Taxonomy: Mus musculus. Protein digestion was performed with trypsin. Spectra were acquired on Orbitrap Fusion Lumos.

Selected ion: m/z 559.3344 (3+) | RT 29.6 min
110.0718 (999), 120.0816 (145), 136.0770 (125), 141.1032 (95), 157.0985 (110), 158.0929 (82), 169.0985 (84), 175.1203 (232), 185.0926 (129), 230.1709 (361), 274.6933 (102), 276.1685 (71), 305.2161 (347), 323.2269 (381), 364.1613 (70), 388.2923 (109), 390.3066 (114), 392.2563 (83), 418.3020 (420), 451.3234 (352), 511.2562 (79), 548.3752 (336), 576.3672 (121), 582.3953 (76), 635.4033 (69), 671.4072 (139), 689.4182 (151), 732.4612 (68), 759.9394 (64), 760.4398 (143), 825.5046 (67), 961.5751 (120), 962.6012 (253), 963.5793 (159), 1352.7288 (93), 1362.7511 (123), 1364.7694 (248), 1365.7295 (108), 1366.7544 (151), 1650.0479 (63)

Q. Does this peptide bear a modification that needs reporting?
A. Yes. What should be reported: a TMTpro tag on the N-terminus and a TMTpro tag on K11.

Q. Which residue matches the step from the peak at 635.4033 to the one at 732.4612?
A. A difference of 97.0579 is observed; it matches proline (P), residue mass 97.0528.

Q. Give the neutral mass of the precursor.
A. M = (m/z − 1.00728) × 3 = 1674.981 Da.

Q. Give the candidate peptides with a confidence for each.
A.
  [TMTpro]-LPSSPASPSPK[TMTpro] - near certain

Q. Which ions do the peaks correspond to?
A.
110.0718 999 n/a
120.0816 145 n/a
136.0770 125 n/a
141.1032 95 n/a
157.0985 110 n/a
158.0929 82 n/a
169.0985 84 n/a
175.1203 232 n/a
185.0926 129 n/a
230.1709 361 n/a
274.6933 102 y2^2+
276.1685 71 n/a
305.2161 347 whole tag
323.2269 381 n/a
364.1613 70 n/a
388.2923 109 n/a
390.3066 114 a1
392.2563 83 n/a
418.3020 420 b1
451.3234 352 y1
511.2562 79 n/a
548.3752 336 y2
576.3672 121 n/a
582.3953 76 n/a
635.4033 69 y3
671.4072 139 b4-H2O
689.4182 151 b4
732.4612 68 y4
759.9394 64 n/a
760.4398 143 n/a
825.5046 67 n/a
961.5751 120 n/a
962.6012 253 n/a
963.5793 159 n/a
1352.7288 93 n/a
1362.7511 123 n/a
1364.7694 248 n/a
1365.7295 108 n/a
1366.7544 151 n/a
1650.0479 63 n/a

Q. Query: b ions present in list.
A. b1 and b4.

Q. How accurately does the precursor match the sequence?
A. Taking 559.3340 as the calculated m/z, the error equals +0.7 ppm.